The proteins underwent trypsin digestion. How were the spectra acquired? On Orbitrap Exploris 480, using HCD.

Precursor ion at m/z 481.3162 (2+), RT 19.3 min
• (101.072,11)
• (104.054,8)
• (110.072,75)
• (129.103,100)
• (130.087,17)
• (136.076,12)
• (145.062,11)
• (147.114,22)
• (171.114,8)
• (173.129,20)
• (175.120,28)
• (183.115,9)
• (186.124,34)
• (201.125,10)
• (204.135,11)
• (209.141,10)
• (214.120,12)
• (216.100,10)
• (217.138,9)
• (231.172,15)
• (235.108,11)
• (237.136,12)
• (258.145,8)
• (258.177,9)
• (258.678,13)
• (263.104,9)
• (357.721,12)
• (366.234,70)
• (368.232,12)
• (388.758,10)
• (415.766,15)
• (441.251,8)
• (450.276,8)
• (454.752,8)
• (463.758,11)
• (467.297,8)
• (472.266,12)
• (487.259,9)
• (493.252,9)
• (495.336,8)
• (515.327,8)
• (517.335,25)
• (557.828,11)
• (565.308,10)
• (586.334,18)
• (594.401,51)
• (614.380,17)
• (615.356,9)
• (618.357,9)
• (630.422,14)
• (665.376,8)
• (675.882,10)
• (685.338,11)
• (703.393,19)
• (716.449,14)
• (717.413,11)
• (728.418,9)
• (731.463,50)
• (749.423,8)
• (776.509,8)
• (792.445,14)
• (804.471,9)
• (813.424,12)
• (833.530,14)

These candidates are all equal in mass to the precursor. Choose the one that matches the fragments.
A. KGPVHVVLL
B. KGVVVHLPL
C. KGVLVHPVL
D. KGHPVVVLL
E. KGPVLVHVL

(E)
Matching b and y ions: 5 for A, 5 for B, 8 for C, 5 for D and 12 for E.

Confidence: 99%
Peak assignments:
231.172 y2
368.232 y3
467.297 y4
776.509 y7
388.758 y7^2
833.530 y8
186.124 b2
495.336 b5
594.401 b6
731.463 b7
366.234 b7^2
415.766 b8^2
183.115 b4-17^2
357.721 b7-17^2
110.072 immonium H